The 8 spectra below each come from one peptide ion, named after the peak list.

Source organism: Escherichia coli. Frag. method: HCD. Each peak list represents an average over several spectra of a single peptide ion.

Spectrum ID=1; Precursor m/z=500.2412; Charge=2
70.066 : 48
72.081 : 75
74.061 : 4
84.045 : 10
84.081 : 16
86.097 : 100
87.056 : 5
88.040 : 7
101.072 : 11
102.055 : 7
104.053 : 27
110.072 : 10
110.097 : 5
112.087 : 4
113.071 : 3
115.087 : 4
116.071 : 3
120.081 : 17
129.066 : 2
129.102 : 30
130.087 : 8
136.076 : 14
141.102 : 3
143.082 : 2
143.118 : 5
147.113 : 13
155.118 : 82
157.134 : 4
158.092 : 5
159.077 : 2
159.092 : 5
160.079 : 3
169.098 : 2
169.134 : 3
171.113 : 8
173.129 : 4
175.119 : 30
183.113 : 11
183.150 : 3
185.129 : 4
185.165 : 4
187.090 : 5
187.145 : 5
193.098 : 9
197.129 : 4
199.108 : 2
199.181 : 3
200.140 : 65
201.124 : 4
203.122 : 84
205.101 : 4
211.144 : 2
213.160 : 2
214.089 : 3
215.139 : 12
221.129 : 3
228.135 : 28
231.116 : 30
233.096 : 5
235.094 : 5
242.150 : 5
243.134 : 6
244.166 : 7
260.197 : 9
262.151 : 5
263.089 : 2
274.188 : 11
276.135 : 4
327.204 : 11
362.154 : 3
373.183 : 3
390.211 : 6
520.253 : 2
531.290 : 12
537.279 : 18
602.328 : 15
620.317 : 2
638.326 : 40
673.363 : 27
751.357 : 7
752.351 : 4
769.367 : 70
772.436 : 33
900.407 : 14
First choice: VMMTFQSR
Assignment confidence: very strong
Peak assignments:
V immonium 72.081
T immonium 74.061
Q-NH3 immonium 84.045
Q immonium 101.072
M immonium 104.053
R-NH3 immonium 112.087
F immonium 120.081
y1-NH3 158.092
y1 175.119
a2 203.122
b2 231.116
y2 262.151
b3 362.154
y3-NH3 373.183
y3 390.211
y4-NH3 520.253
y4 537.279
y5-H2O 620.317
y5 638.326
y6-H2O 751.357
y6-H2O M+1 752.351
y6 769.367
y7 900.407

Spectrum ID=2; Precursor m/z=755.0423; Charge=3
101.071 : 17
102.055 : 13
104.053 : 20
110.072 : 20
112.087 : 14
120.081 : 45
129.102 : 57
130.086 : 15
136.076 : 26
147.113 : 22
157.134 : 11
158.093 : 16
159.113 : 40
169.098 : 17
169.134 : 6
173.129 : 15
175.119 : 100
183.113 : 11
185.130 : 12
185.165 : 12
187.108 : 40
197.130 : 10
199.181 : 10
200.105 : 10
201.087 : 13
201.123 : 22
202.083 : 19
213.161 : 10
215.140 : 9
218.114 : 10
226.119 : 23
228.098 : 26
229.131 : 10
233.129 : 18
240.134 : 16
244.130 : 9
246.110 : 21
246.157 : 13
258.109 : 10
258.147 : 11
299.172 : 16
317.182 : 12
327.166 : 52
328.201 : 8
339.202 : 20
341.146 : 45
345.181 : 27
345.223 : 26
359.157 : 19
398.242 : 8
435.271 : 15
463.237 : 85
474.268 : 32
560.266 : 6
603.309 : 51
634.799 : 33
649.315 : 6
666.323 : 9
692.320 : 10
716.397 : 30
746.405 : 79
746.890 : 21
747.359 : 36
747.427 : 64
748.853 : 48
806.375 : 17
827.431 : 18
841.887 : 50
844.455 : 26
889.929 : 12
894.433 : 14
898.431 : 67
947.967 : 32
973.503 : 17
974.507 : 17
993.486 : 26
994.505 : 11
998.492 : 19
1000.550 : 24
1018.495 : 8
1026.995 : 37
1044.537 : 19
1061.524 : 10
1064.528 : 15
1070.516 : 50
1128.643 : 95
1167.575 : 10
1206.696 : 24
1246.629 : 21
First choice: VSGTVLADIDTM[Oxidation]AEQIEEVAR
Assignment confidence: very strong
Peak assignments:
Q immonium 101.071
E immonium 102.055
M immonium 104.053
R-NH3 immonium 112.087
y1-NH3 158.093
a2 159.113
b2-H2O 169.098
y1 175.119
b2 187.108
b3-H2O 226.119
int. SGT-H2O 228.098
y2-NH3 229.131
int. GTV-H2O 240.134
b3 244.130
int. SGT 246.110
y2 246.157
int. GTV 258.147
a4 317.182
b4-H2O 327.166
y3-NH3 328.201
b4 345.181
y3 345.223
y4 474.268
y5 603.309
y6 716.397
y7-NH3 827.431
y7 844.455
y8 973.503
y8 M+1 974.507
y9 1044.537

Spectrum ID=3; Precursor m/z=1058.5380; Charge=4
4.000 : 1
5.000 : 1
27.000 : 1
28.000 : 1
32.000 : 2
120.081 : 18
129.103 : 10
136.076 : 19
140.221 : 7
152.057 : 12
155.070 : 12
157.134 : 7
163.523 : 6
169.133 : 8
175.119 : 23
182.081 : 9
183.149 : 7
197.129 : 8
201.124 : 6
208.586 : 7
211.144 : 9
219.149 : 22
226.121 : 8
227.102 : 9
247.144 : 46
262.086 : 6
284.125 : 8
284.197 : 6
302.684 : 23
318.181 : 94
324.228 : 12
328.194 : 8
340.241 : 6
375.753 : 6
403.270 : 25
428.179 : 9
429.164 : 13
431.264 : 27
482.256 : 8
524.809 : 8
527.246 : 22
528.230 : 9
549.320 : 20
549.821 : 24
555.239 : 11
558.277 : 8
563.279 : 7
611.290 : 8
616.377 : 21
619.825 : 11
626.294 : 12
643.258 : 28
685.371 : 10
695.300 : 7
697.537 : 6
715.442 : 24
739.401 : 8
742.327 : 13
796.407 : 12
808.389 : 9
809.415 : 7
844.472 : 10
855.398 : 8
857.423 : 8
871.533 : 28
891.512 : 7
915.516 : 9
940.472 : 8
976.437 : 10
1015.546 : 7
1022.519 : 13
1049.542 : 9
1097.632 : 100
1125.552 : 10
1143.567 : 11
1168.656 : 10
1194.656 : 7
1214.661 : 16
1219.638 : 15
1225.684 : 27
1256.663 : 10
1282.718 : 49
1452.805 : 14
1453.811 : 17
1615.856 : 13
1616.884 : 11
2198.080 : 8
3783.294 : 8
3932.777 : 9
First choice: VFAIPDGDVAASILTC[Carbamidomethyl]MPDSEVDVLYGIGGAPEGVVSAAVIR
Assignment confidence: strong
Peak assignments:
F immonium 120.081
Y immonium 136.076
y1 175.119
int. IP-CO 183.149
int. SI 201.124
int. IP 211.144
a2 219.149
int. GAP 226.121
int. PE 227.102
b2 247.144
int. TC[Carbamidomethyl] 262.086
int. PEG 284.125
int. AVI 284.197
b3 318.181
a4 403.270
int. PDSE 429.164
b4 431.264
int. PEGVV 482.256
int. PDSEV 528.230
y11²⁺ 549.320
y11²⁺ M+1 549.821
int. PDGDVA 555.239
y6 616.377
int. PDSEVD 643.258
y7 715.442
y9 871.533
y11 1097.632
b12-H2O 1125.552
b12 1143.567
y12 1168.656
y13 1225.684
b13 1256.663
y14 1282.718
y16 1452.805
y16 M+1 1453.811
y17 1615.856
y17 M+1 1616.884

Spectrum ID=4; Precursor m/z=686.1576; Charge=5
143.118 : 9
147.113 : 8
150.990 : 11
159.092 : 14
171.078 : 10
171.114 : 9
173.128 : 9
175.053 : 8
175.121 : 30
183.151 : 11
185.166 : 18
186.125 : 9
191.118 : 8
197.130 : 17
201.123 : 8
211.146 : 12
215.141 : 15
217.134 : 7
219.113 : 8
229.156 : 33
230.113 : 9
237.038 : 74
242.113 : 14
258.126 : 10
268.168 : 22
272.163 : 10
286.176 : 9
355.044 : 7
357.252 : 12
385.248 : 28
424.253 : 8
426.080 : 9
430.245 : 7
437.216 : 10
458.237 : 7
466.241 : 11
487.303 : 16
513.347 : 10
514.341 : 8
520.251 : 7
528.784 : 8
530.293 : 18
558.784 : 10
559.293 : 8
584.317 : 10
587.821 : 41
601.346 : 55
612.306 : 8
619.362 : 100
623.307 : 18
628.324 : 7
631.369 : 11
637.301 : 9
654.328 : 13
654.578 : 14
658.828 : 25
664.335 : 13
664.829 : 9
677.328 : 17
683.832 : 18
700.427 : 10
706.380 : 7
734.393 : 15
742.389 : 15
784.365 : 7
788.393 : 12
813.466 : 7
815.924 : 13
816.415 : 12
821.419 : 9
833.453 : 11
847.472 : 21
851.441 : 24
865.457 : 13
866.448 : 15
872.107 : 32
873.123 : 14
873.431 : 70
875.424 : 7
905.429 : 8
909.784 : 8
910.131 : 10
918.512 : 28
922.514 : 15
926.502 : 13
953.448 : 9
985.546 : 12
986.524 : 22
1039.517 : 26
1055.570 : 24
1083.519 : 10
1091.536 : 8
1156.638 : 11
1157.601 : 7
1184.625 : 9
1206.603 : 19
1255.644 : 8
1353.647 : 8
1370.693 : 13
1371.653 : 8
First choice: VLRFDFSHNEAMKPEEIRAVEDLVNAQIR
Assignment confidence: strong
Peak assignments:
y1 175.121
a2 185.166
y4 487.303
b9²⁺ 558.784
b9²⁺ M+1 559.293
y5-NH3 584.317
y5 601.346
b10²⁺ 623.307
b5 631.369
b11²⁺ 658.828
y6 700.427
b13²⁺ 788.393
y14²⁺ 813.466
b7-H2O 847.472
b7 865.457
b22³⁺ 872.107
b23³⁺ 909.784
b23³⁺ M+1 910.131
y16²⁺ 926.502
b18-H2O²⁺ 1091.536
y10 1156.638

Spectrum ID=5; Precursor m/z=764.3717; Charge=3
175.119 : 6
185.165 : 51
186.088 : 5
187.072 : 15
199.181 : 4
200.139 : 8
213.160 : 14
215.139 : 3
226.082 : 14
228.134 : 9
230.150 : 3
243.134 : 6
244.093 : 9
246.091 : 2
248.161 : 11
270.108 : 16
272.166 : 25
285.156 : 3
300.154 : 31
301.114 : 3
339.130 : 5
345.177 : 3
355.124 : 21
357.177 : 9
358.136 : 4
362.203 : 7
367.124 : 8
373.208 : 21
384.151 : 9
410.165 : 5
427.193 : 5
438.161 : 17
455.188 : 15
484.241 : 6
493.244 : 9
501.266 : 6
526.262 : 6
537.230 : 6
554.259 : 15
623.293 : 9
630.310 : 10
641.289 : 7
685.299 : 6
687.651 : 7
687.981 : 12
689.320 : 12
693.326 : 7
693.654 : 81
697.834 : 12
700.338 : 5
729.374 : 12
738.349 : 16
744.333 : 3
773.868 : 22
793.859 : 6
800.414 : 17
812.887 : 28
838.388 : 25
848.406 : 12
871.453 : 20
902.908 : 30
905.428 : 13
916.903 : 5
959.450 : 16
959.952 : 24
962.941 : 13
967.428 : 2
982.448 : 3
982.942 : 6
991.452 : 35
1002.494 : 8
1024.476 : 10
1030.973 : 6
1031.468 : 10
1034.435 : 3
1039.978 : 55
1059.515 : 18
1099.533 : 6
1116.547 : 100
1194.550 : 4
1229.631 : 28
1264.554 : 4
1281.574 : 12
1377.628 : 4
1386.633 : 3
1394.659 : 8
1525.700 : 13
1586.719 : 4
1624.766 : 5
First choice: VIPGDNAVMLSTERDAEMNTK
Assignment confidence: very strong
Peak assignments:
a2 185.165
b2 213.160
y2-H2O 230.150
y2 248.161
int. PGD 270.108
int. NAV 285.156
int. DNA 301.114
y3-NH3 345.177
int. GDNA 358.136
y3 362.203
int. PGDN 384.151
int. PGDNA 455.188
y4 493.244
int. PGDNAV 554.259
y11²⁺ 641.289
y12-NH3²⁺ 689.320
y6 693.326
y19³⁺ 693.654
y12²⁺ 697.834
y14²⁺ 812.887
y15²⁺ 848.406
y16²⁺ 905.428
y17²⁺ 962.941
y18-H2O²⁺ 982.448
y18-NH3²⁺ 982.942
y18²⁺ 991.452
y19-H2O²⁺ 1030.973
y19-NH3²⁺ 1031.468
y19²⁺ 1039.978
y10 1194.550
y11-NH3 1264.554
y11 1281.574
y12-NH3 1377.628
y12 1394.659
y13 1525.700
y14 1624.766

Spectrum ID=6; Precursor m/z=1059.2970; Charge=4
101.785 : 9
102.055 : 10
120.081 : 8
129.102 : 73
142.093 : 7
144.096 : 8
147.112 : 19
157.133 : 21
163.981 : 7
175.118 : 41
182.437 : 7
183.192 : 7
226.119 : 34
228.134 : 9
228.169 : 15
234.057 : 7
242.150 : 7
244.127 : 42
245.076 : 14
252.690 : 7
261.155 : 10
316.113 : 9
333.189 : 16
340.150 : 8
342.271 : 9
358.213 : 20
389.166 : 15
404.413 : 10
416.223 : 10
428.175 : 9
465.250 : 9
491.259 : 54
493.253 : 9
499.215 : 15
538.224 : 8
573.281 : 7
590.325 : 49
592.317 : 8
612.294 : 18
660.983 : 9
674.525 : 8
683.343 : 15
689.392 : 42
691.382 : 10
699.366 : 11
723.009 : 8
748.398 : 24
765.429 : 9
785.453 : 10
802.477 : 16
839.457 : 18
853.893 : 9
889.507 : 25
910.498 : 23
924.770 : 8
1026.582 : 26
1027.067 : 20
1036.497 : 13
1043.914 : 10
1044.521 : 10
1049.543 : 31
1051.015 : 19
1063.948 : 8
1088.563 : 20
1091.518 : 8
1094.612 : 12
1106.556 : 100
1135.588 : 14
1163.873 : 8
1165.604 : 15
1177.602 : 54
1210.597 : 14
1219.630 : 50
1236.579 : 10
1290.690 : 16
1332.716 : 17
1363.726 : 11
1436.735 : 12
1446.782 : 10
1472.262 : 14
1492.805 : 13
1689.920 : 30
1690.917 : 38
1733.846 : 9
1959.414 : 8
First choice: VKPDSQAIALAAGASDVIGN[Deamidated]AHIVDTLDEALAGC[Carbamidomethyl]SLVVGTSAR
Assignment confidence: strong
Peak assignments:
E immonium 102.055
y1 175.118
b2 228.169
int. LAG 242.150
int. DE 245.076
int. DEA 316.113
y3 333.189
y4-H2O 416.223
int. PDSQ 428.175
int. HIVD 465.250
y5 491.259
int. PDSQA 499.215
y6 590.325
int. PDSQAI 612.294
y7 689.392
b16²⁺ 748.398
y8-NH3 785.453
y8 802.477
b8 839.457
y9 889.507
b9 910.498
b22²⁺ 1044.521
y10 1049.543
y11-H2O 1088.563
b11 1094.612
y11 1106.556
y12 1177.602
y13 1290.690
b15-NH3 1363.726
b18-H2O 1689.920
b18-NH3 1690.917

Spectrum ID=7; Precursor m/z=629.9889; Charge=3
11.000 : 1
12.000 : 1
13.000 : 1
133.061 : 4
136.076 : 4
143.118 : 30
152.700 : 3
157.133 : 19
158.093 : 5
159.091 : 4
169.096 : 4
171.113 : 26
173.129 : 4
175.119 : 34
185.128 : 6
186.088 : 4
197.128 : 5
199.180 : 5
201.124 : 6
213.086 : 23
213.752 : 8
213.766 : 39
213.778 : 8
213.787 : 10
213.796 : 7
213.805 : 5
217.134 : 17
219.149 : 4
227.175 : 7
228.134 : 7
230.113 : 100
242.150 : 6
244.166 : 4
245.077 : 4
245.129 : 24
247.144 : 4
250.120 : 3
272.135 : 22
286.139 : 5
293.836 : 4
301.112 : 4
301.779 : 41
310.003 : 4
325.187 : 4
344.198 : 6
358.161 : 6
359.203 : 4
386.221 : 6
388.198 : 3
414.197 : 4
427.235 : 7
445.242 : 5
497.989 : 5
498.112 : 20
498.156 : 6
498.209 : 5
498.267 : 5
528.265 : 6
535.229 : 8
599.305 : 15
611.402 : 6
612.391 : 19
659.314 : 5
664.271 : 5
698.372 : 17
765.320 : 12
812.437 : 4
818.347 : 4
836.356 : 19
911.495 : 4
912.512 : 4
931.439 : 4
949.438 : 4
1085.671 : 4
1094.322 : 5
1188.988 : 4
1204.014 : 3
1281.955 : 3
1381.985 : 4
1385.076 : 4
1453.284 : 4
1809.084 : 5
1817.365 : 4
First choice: VADELAVITC[Carbamidomethyl]APFVTAPN
Assignment confidence: strong
Peak assignments:
y1 133.061
a2 143.118
b2 171.113
y2-NH3 213.086
y2 230.113
b3 286.139
int. PFV 344.198
int. DEL 358.161
int. PFVT 445.242
b5 528.265
b6 599.305
b7 698.372
b9 912.512

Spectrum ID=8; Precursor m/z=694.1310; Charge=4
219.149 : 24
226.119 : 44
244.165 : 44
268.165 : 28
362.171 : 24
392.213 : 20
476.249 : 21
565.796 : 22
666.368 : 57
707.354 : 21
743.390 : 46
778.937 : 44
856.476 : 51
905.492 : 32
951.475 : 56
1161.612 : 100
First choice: VSKADLEIFVDPLGKPLPFSEVTGSK
Assignment confidence: strong
Peak assignments:
int. PLG 268.165
int. FVD 362.171
y4 392.213
y7 707.354
b7 743.390
y15²⁺ 778.937
b8 856.476
y9 951.475
y11 1161.612